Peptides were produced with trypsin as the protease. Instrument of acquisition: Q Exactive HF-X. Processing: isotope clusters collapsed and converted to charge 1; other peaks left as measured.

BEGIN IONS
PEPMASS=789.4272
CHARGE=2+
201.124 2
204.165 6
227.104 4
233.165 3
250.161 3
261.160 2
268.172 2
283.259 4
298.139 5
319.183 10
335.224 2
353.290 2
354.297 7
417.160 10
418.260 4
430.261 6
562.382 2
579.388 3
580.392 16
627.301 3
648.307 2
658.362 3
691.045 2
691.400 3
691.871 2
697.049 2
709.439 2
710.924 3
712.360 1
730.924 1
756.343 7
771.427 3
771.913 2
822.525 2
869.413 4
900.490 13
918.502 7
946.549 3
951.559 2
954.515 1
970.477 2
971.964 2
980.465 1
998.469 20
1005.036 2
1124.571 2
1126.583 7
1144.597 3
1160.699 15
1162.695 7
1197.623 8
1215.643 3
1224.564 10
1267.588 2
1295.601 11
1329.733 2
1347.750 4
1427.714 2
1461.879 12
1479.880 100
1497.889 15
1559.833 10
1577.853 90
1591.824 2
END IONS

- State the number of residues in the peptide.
  Residue count: 13.

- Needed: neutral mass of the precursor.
  1576.840 Da, obtained as 2 × (m/z − 1.00728).

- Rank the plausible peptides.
  SR[Label:13C(6)]S[Phospho]PLELEPEAK[Label:2H(4)]K[Label:2H(4)] (fairly confident)

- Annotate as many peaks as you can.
  1577.853	precursor
998.469	b8
580.392	y5
900.490	b8-H3PO4
1295.601	b11
417.160	b3
1224.564	b10
319.183	b3-H3PO4
1197.623	b11-H3PO4
354.297	y3
756.343	b6
1126.583	b10-H3PO4
430.261	internal PEAK[Label:2H(4)]
298.139	internal PEA
283.259	y2
869.413	b7
250.161	b2
627.301	b5
658.362	b6-H3PO4
1329.733	b12-H3PO4
562.382	y5-H2O
709.439	y6
822.525	y7
970.477	a8
951.559	y8
1427.714	b12
648.307	b11 2+
980.465	b8-H2O

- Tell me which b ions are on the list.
  b2, b3, b5, b6, b7, b8, b10, b11 and b12.

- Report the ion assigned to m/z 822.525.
  Assignment for m/z 822.525: y7, i.e. the last 7 residues (LEPEAKK), charge 1+.

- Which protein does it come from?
  DNA damage-binding protein 2 (DDB2, Q92466), residues 24 to 36.

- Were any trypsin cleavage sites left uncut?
  No missed sites.